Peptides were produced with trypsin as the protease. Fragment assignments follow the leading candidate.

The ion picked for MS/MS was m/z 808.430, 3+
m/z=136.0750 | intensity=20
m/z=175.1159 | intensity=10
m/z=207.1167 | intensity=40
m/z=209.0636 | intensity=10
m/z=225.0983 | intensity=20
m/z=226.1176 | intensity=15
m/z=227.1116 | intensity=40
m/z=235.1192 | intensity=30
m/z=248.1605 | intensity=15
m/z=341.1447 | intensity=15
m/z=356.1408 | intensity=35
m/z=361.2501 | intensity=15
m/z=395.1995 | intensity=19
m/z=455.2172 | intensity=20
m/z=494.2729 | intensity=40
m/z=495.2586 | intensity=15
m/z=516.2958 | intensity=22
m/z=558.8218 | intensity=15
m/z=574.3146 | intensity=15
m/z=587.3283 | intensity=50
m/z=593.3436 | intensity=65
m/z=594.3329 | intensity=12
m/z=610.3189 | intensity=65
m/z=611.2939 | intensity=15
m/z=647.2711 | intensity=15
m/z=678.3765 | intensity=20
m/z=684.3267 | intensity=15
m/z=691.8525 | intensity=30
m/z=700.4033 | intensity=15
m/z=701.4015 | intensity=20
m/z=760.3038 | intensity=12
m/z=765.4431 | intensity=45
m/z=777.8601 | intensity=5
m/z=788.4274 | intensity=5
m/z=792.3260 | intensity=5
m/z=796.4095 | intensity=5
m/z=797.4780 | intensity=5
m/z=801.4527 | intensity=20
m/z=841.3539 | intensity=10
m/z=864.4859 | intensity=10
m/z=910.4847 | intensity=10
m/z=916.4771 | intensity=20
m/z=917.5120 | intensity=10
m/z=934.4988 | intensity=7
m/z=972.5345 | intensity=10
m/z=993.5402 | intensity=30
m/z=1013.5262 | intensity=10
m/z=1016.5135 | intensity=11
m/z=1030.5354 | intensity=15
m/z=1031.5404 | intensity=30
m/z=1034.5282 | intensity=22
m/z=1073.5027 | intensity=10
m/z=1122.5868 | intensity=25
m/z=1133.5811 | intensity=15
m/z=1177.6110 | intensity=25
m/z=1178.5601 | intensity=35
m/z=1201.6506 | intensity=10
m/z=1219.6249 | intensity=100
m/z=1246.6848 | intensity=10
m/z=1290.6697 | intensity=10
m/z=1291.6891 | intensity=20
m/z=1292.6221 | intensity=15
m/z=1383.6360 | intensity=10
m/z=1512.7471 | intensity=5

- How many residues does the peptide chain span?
  The peptide has 22 residues.

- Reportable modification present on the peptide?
  None to report.

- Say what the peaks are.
  175.1159,y1
225.0983,b2
341.1447,int. PQD
395.1995,b4
494.2729,b5
516.2958,y4
587.3283,y5
593.3436,b6
700.4033,y6
801.4527,y7
910.4847,b17-NH3 2+
916.4771,y8
1013.5262,y9-NH3
1016.5135,b10-H2O
1030.5354,y9
1034.5282,b10
1133.5811,b11
1177.6110,y10
1246.6848,b12
1290.6697,y11

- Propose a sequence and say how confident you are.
  SHIGVVPQDTVLFNDTIANNIR (confidence 99%)

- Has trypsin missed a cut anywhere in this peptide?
  Missed sites: 0.